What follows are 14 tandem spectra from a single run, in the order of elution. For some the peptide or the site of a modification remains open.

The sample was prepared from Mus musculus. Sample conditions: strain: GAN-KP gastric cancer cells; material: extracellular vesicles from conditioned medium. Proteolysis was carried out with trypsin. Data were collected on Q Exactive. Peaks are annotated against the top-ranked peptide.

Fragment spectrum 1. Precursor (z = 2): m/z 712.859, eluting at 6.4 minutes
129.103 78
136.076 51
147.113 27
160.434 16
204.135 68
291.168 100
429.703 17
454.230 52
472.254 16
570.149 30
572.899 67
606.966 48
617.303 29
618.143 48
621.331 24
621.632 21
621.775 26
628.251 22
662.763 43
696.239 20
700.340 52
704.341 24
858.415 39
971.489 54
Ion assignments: 291.168 is y3, 129.103 is y1-H2O, 204.135 is y2, 971.489 is b8, 454.230 is y4, 136.076 is Imm-Y, 858.415 is b7, 147.113 is y1, 704.341 is precursor-NH3 2+, 429.703 is b7 2+
Possible sequences:
- KRDNTNEIYSGK (0.90)

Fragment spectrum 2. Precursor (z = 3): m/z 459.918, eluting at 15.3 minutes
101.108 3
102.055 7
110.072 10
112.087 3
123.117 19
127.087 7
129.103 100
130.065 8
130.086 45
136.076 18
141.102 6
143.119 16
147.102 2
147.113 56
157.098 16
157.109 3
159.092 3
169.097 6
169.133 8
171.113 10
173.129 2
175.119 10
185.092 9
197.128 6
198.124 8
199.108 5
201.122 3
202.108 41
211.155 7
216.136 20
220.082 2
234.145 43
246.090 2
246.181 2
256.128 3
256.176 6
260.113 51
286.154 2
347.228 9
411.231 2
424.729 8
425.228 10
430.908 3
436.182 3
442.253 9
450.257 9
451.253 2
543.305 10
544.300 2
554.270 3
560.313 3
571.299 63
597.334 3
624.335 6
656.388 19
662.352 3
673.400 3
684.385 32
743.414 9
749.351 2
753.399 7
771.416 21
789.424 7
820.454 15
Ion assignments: no assignments
Possible sequences: none found

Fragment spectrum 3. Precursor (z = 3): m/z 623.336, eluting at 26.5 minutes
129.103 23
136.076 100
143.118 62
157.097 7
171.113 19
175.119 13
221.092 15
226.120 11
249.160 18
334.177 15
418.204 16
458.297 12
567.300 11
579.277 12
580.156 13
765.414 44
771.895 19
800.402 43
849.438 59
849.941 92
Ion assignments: no assignments
Possible sequences: none found

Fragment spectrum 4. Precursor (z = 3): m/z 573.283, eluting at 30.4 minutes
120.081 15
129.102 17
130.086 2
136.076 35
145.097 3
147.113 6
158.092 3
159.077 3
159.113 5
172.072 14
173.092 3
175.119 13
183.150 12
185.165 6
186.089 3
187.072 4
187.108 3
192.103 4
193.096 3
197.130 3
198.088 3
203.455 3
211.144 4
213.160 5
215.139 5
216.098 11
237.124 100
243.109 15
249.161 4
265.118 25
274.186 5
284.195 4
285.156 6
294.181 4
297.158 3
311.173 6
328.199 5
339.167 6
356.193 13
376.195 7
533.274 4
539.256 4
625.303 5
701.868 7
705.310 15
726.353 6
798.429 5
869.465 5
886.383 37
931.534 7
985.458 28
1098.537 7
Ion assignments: no assignments
Possible sequences: unknown

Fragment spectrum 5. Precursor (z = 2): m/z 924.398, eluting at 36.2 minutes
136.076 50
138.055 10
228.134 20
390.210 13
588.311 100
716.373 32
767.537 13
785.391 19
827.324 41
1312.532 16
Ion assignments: 785.391 is y6
Possible sequences:
- LFTC[Carbamidomethyl]HEDC[Carbamidomethyl]QTSFFR (0.60)
- another sequence or form (0.40)

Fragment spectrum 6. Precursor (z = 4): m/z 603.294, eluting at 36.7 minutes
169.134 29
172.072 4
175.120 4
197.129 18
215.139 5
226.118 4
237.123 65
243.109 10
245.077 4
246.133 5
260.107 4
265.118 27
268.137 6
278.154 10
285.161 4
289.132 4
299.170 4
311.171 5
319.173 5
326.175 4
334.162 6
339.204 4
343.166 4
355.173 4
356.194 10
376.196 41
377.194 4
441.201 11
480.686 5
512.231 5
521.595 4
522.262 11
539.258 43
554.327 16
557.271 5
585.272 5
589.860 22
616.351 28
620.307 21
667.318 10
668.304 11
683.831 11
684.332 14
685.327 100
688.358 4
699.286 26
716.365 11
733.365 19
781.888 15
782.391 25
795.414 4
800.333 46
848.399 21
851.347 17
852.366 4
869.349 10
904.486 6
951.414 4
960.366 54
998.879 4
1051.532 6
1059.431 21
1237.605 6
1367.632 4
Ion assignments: 685.327 is b6, 616.351 is y5, 782.391 is y13 2+ 13C, 848.399 is b7, 733.365 is y12 2+, 781.888 is y13 2+, 684.332 is y11 2+ 13C, 683.831 is y11 2+, 668.304 is b6-NH3, 441.201 is internal-PVED, 667.318 is b6-H2O, 278.154 is y2, 268.137 is b2-NH3, 334.162 is b6-H2O 2+, 904.486 is y7, 1051.532 is y8, 1237.605 is y10, 339.204 is internal-PQL, 343.166 is b6 2+, 355.173 is b3-NH3, 521.595 is y13 3+
Possible sequences:
- QRSPTDYPVEDAFC[Carbamidomethyl]KPQLMK (0.90)

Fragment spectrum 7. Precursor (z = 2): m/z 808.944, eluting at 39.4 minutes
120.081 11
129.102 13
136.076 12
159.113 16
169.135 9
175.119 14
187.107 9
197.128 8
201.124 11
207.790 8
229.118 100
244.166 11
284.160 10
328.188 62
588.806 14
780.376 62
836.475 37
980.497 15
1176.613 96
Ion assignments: 229.118 is b2, 1176.613 is y11, 780.376 is y7, 328.188 is b3, 159.113 is internal-VS-CO, 980.497 is y9, 175.119 is y1, 588.806 is y11 2+, 201.124 is a2, 284.160 is internal-PVS, 187.107 is internal-VS, 169.135 is internal-PV-CO, 197.128 is internal-PV
Possible sequences:
- VEVLPVSLPGEHGQR (0.90)

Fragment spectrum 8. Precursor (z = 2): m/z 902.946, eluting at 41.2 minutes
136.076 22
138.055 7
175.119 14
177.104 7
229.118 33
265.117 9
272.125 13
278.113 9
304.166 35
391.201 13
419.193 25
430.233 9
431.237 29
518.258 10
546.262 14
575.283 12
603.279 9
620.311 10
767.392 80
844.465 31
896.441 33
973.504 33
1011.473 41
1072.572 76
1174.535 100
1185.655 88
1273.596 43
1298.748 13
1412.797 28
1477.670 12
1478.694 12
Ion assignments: 1174.535 is y10, 767.392 is y7, 1273.596 is y11, 1011.473 is y9, 304.166 is internal-VGF, 229.118 is b2, 896.441 is y8, 419.193 is internal-DVGF, 136.076 is Imm-Y, 175.119 is y1, 272.125 is internal-DVG, 1477.670 is y13
Possible sequences:
- IDVGFVYDEPGHAVMR (0.90)

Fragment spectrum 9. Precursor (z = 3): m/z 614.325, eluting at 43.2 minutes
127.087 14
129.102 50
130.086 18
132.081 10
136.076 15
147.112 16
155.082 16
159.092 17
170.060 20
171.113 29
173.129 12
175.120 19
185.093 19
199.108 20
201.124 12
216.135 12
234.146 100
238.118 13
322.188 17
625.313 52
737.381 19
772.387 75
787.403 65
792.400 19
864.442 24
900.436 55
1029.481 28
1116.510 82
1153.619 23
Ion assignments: 234.146 is y2, 787.403 is y13 2+, 129.102 is y1-H2O, 171.113 is b2, 864.442 is y15 2+, 130.086 is y1-NH3, 147.112 is y1, 136.076 is Imm-Y, 216.135 is y2-H2O
Possible sequences:
- LGPTTAFLQRPYFDSK (0.90)

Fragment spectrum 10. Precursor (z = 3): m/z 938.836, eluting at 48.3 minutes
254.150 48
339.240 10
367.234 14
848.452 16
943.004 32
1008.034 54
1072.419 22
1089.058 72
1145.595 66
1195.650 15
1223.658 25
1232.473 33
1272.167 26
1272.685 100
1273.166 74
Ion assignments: 1089.058 is y18 2+, 1145.595 is y9, 254.150 is b3-H2O, 943.004 is y16 2+, 1272.167 is y22 2+, 1223.658 is y21 2+, 848.452 is y22 3+, 367.234 is internal-PGVI
Possible sequences:
- GLTPGVIYEGQLISIQQYGHREVTR (0.60)
- another sequence or form (0.40)

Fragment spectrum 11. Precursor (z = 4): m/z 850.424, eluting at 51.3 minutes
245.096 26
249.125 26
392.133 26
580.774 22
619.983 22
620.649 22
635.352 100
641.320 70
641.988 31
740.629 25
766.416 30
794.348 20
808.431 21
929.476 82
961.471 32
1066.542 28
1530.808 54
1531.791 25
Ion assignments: 635.352 is y5, 929.476 is y16-CH4SO 2+, 641.320 is y16 3+, 1530.808 is y13, 961.471 is y16 2+, 1066.542 is y18 2+, 245.096 is internal-PM[Oxidation], 392.133 is internal-PM[Oxidation]M[Oxidation], 794.348 is b6
Possible sequences:
- NDKSYWLSTTAPLPM[Oxidation]M[Oxidation]PVAEEEIKPYISR (0.60)
- another sequence or form (0.40)

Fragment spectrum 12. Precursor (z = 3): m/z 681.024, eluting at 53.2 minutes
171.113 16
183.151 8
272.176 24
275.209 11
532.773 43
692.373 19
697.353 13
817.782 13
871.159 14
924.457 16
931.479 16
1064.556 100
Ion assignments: 1064.556 is b9, 532.773 is b9 2+
Possible sequences:
- EQHKLFPPSADYPDLRK (0.60)
- another sequence or form (0.40)

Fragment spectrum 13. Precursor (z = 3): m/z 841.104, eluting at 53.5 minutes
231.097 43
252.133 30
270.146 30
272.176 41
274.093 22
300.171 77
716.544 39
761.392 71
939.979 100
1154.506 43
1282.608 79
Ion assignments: 939.979 is y17 2+, 1282.608 is y11, 300.171 is b2, 761.392 is y7, 231.097 is internal-TE, 1154.506 is y10, 272.176 is a2, 252.133 is internal-PTA-H2O, 270.146 is internal-PTA
Possible sequences:
- LWTEIPTAITIKDYDSNLNASR (0.60)
- another sequence or form (0.40)

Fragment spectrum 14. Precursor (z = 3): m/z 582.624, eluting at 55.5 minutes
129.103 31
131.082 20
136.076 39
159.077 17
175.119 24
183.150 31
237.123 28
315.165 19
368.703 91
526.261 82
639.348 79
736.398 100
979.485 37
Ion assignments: 736.398 is y6, 368.703 is y6 2+, 526.261 is y4, 639.348 is y5, 136.076 is Imm-Y, 979.485 is y9, 175.119 is y1, 131.082 is a2, 315.165 is internal-SNL, 159.077 is b2
Possible sequences:
- SAFSNLFGGEPLSYTR (0.90)